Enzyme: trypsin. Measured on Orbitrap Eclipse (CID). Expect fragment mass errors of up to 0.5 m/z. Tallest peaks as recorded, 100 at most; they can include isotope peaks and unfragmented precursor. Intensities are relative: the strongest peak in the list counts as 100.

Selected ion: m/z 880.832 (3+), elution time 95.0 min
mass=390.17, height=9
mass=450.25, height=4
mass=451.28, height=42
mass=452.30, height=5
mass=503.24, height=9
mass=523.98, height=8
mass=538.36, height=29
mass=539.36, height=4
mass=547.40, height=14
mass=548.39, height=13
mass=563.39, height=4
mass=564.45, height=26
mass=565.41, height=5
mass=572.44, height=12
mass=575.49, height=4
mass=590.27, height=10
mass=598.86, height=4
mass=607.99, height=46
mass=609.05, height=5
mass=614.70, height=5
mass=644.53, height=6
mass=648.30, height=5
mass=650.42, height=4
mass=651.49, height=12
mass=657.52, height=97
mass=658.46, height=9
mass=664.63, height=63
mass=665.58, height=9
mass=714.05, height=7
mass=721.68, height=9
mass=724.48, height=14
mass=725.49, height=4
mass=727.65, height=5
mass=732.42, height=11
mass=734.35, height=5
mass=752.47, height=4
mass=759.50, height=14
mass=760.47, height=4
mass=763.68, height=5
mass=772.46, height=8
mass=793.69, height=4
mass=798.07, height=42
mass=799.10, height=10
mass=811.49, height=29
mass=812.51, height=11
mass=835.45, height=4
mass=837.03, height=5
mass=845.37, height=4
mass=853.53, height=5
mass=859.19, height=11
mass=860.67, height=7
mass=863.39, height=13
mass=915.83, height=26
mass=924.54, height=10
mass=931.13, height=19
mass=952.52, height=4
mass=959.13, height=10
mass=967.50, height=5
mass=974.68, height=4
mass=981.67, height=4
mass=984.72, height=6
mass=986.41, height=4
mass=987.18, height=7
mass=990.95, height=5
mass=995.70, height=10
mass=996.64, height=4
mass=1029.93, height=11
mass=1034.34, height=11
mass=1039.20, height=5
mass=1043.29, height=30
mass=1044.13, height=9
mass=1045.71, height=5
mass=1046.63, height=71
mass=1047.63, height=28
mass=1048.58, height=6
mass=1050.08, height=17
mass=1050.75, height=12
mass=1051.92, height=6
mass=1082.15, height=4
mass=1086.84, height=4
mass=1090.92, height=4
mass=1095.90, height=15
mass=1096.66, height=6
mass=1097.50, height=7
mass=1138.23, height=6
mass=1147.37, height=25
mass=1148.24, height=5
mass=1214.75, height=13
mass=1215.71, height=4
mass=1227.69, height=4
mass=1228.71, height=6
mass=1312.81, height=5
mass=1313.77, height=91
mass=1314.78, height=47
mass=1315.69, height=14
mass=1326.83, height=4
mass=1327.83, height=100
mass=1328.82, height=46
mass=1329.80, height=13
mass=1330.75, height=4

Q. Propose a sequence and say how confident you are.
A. [+304.2071]-ILIDTGEPAIPEYISC[+57.0215]LK[+304.2071]
Probability correct: 0.99

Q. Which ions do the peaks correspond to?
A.
mz,ion
451.28,y1
452.30,y1 13C
547.40,y2-NH3
564.45,y2
565.41,y2 13C
607.99,b9(2+)
644.53,b3
657.52,y8(2+)
664.63,b10(2+)
714.05,y9(2+)
724.48,y3
725.49,y3 13C
759.50,b4
760.47,b4 13C
798.07,y11(2+)
811.49,y4
812.51,y4 13C
859.19,b13(2+)
860.67,b5
915.83,b14(2+)
924.54,y5
959.13,b15(2+)
1039.20,b16(2+)
1046.63,b7
1047.63,b7 13C
1095.90,b17(2+)
1214.75,b9
1215.71,b9 13C
1313.77,y8
1314.78,y8 13C
1327.83,b10
1328.82,b10 13C

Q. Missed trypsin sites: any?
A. No.

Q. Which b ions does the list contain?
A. b3, b4, b5, b7, b9, b10, b13, b14, b15, b16 and b17.

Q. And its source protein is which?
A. Endoribonuclease LACTB2 (LACTB2, Q53H82), residues 43 to 60.